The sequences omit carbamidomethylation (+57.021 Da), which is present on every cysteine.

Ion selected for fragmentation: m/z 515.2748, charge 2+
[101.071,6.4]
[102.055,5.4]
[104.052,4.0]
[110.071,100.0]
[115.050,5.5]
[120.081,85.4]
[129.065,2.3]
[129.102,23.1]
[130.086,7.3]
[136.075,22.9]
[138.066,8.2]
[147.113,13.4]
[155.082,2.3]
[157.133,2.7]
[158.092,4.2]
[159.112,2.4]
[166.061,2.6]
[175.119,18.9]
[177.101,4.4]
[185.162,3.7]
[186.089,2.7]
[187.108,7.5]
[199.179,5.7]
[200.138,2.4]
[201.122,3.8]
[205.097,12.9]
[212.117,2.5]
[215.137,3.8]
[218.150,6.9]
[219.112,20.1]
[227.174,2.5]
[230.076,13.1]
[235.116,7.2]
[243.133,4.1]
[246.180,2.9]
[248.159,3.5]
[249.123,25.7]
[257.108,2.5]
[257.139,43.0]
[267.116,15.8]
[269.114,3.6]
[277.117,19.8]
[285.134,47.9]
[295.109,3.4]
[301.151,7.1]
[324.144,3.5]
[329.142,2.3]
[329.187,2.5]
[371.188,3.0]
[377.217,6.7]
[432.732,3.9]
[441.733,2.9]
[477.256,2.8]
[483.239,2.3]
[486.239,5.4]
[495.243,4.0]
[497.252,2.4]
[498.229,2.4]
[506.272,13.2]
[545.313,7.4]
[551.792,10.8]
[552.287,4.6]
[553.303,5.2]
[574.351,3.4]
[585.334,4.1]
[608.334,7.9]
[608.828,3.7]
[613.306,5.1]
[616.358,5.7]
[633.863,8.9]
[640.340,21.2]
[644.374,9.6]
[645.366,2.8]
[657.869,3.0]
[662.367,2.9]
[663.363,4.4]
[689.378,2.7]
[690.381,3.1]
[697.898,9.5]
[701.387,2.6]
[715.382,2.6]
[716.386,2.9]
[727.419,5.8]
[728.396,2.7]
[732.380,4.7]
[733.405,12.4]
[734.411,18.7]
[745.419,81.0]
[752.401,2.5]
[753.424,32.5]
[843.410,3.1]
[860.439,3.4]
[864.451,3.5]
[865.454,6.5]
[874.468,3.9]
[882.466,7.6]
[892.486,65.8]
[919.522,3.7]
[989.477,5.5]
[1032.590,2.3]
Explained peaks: y1 +R = 175.119, y5 = 644.374, y6 +T = 745.419, y7 +F = 892.486, b2 +HF = 285.134, b5 +TVQ = 613.306, y1-NH3 = 158.092, y6-NH3 = 728.396, y7-H2O = 874.468, a2 = 257.139, precursor-H2O^2 = 506.272, int(TV) = 201.122, int(LE-CO) = 215.137, int(LE) = 243.133, int(FT) = 249.123, imm. Q = 101.071, imm. E = 102.055, imm. H = 110.071, imm. F = 120.081
Candidate: HFTVQLER, 0.99
Elemental formula: C46H72N14O13
Calculated monoisotopic mass: 1028.5403 Da
Matched intensity: 50%
Bonds covered: 5 of 7
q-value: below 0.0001
Order not fixed by the main ion series: V4-Q5, L6-E7

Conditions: The digest was prepared with trypsin. Fragmentation by HCD; spectra measured on Orbitrap Exploris 480.